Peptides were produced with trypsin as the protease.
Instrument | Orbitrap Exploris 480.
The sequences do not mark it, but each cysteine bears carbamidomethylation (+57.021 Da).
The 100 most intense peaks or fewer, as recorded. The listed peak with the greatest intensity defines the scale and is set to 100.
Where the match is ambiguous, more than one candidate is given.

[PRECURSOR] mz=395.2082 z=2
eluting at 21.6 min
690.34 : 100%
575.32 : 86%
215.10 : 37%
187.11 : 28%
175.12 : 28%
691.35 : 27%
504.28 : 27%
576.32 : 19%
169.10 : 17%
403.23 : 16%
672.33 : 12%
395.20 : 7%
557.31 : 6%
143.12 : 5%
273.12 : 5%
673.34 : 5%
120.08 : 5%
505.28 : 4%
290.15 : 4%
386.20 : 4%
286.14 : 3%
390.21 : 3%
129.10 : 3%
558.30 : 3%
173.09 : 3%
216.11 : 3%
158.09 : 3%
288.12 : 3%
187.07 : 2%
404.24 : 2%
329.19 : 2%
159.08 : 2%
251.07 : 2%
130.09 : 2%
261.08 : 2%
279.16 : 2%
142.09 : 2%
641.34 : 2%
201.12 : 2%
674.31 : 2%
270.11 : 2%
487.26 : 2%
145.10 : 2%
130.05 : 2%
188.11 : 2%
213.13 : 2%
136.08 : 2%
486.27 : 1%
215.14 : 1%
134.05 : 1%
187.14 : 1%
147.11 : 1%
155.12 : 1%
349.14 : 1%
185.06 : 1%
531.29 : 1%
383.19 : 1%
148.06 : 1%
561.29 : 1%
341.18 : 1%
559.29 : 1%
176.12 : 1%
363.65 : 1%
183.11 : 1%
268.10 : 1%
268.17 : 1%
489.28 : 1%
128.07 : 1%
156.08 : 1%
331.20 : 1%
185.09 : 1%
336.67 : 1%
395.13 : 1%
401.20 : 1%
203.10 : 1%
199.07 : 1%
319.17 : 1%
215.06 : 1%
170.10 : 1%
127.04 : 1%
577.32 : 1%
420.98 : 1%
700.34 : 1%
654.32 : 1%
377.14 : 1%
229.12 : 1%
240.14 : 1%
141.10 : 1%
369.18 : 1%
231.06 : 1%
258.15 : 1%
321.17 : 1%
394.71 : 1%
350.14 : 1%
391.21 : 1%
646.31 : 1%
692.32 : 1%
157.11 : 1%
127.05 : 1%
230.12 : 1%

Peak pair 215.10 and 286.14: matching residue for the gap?
Taking the difference yields 71.04, in agreement with alanine (A), residue mass 71.04.

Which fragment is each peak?
690.34 y(6) | 575.32 y(5) | 215.10 b(2) | 187.11 a(2) | 175.12 y(1) | 691.35 y(6) isotope | 504.28 y(4) | 576.32 y(5) isotope | 403.23 y(3) | 672.33 y(6)-H2O | 557.31 y(5)-H2O | 273.12 y(2)-NH3 | 673.34 y(6)-H2O isotope | 505.28 y(4) isotope | 290.15 y(2) | 386.20 prec-H2O 2+ | 286.14 b(3) | 173.09 internal AT | 216.11 b(2) isotope | 158.09 y(1)-NH3 | 288.12 internal DAT | 187.07 internal DA | 404.24 y(3) isotope | 159.08 internal DA-CO | 279.16 y(5)-H2O 2+ | 201.12 internal LD-CO | 270.11 internal DAT-H2O | 487.26 y(4)-NH3 | 145.10 internal AT-CO | 188.11 a(2) isotope | 486.27 y(4)-H2O | 176.12 y(1) isotope | 336.67 y(6)-H2O 2+ | 401.20 internal DATL | 577.32 y(5) 2nd isotope | 229.12 internal LD | 369.18 b(4)-H2O | 258.15 a(3) | 157.11 y(1)-H2O

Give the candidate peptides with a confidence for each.
1. VDATLDR | high, 99%